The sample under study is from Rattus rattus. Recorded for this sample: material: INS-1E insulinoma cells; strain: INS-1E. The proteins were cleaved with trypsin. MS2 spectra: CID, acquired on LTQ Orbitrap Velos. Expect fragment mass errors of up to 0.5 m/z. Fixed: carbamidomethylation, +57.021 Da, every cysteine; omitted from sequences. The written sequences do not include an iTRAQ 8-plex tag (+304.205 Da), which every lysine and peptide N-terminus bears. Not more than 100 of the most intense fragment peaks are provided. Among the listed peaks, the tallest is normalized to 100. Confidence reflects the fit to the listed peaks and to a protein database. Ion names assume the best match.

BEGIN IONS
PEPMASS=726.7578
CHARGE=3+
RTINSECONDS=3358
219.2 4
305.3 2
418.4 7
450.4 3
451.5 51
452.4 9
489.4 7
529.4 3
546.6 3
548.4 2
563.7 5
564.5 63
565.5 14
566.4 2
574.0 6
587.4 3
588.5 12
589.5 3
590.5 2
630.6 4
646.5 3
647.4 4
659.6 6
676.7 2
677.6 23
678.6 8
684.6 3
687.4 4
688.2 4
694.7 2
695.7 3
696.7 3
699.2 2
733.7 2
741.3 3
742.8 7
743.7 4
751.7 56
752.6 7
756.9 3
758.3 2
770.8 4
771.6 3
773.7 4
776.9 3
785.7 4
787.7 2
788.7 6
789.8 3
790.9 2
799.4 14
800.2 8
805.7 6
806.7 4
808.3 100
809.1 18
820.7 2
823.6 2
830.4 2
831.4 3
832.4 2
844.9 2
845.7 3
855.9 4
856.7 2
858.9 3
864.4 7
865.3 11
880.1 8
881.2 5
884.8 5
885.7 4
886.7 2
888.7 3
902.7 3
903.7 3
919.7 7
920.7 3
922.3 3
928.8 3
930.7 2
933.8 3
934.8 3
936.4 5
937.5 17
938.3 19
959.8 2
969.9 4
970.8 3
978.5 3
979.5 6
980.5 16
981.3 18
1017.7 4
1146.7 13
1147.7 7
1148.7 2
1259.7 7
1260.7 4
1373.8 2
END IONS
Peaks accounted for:
451.5 y1 +K
564.5 y2 +L
677.6 y3 +L
805.7 y4 +Q
919.7 y5 +N
845.7 y12^2
418.4 b1 +L
489.4 b2 +A
588.5 b3 +V
773.7 b5 +AN
888.7 b6 +D
1017.7 b7 +E
1146.7 b8 +E
1259.7 b9 +L
1373.8 b10 +N
751.7 b11^2 +Q
808.3 b12^2 +L
452.4 y1 M+1
565.5 y2 M+1
589.5 b3 M+1
678.6 y3 M+1
806.7 y4 M+1
920.7 y5 M+1
1147.7 b8 M+1
1260.7 b9 M+1
Rank 1: LAVANDEELNQLLK (secure)
Modified residues: only the fixed ones
Monoisotopic mass: 2177.2517 Da
Precursor mass error: -0.1 ppm
Explained intensity: 54%
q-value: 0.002
Observed mass: 2177.252 Da